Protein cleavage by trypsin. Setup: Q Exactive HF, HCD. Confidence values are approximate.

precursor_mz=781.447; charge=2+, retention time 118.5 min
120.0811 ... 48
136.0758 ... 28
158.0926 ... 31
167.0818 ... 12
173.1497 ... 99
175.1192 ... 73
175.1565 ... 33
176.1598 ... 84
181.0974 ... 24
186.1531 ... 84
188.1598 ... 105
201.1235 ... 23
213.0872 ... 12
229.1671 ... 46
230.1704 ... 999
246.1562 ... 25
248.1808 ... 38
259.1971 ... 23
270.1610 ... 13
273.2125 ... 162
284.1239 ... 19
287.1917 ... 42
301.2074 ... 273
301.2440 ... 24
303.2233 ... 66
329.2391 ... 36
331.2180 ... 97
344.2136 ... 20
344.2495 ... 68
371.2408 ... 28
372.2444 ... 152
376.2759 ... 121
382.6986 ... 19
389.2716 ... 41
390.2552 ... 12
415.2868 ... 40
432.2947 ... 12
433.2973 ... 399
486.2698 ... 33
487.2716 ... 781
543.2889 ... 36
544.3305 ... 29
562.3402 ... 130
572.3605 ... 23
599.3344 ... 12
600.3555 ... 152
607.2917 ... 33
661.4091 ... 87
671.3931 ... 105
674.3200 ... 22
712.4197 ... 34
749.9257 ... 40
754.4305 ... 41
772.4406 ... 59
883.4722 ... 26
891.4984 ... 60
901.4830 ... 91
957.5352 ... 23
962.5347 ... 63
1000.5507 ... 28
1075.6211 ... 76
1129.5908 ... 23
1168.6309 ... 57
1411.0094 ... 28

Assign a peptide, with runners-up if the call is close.
[+229.1629]-AADIATEVEGK[+229.1629] (confident)

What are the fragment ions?
y(1)+ 376.28
y(2)+ 433.30
y(3)+ 562.34
y(4)+ 661.41
y(6)+ 891.50
y(7)+ 962.53
y(8)+ 1075.62
b(1)+ 301.21
b(2)+ 372.24
b(3)+ 487.27
b(4)+ 600.36
b(5)+ 671.39
b(6)+ 772.44
b(7)+ 901.48
b(8)+ 1000.55
b(9)+ 1129.59
y(2)-H2O+ 415.29
y(3)-H2O+ 544.33
b(6)-H2O+ 754.43
b(7)-H2O+ 883.47
a(1)+ 273.21
a(2)+ 344.25
a(4)+ 572.36
tag ion 230.17

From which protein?
methionine adenosyltransferase (EHUX00137_LOCUS9428, A0A7S3RWI7), residues 473 to 483 (not unique: other genes encoding it, 3).

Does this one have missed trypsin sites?
Missed sites: 0.

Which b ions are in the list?
b1, b2, b3, b4, b5, b6, b7, b8 and b9.